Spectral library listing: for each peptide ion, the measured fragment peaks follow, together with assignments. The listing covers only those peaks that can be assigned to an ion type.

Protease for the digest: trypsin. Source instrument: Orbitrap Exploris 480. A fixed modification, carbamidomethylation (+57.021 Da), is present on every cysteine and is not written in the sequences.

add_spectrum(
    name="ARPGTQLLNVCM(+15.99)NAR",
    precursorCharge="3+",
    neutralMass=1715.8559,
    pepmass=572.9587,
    mz=[101.071, 175.119, 211.119, 228.146, 297.160, 306.166, 362.708, 603.265, 611.325, 667.264, 696.418, 702.330, 724.407, 766.329, 816.376, 837.496, 880.374, 951.534],
    intensity=[21, 31, 21, 20, 25, 19, 38, 47, 100, 64, 55, 30, 98, 29, 82, 22, 58, 34],
    label=["Imm-Q", "y(1)", "b(2)-17", "b(2)", "b(6)-18^2", "b(6)^2", "b(7)^2", "y(5)-64", "b(6)", "y(5)", "a(7)", "y(6)-64", "b(7)", "y(6)", "y(7)-64", "b(8)", "y(7)", "b(9)"]
)
Reliability: almost certain, 99%